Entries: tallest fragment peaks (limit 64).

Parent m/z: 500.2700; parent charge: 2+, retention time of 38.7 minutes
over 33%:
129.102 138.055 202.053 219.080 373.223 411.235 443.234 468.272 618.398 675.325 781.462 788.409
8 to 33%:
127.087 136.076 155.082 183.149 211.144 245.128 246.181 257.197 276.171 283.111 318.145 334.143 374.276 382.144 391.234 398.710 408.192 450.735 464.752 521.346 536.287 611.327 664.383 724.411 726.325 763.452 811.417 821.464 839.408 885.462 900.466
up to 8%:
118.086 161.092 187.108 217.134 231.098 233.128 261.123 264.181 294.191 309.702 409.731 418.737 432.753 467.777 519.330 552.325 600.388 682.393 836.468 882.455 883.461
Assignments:
* 219.08 = b2
* 618.40 = y5
* 781.46 = y6
* 373.22 = PFK internal
* 468.27 = parent-CH4SO++
* 536.29 = YPFK internal
* 246.18 = y2
* 155.08 = b2-CH4SO
* 136.08 = imm. Y
* 374.28 = y3
* 382.14 = b3
* 464.75 = y7++
* 391.23 = y6++
* 521.35 = y4
* 318.15 = b3-CH4SO
* 408.19 = YPF internal
* 883.46 = b7 13C
* 432.75 = y7-CH4SO++
* 882.46 = b7
* 309.70 = y5++
* 118.09 = y1
Rank 1: AM[Oxidation]YPFKKV
Certainty: 99%
Molecular formula: C48H74N10O11S | Error: -0.5 ppm | Share of listed intensity explained: 41% | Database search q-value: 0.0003 | Protein's organism: Homo sapiens | Precursor neutral mass: 998.525 Da | Residues whose order the peaks leave open: none

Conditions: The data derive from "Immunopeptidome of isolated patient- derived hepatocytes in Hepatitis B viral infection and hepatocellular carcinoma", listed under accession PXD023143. Sampled organism(s): Homo sapiens. Sample details: extract: HLA-I bound peptides (immunoprecipitation). The peptides were not produced by a protease digestion step. Measured on Orbitrap Fusion Lumos (HCD).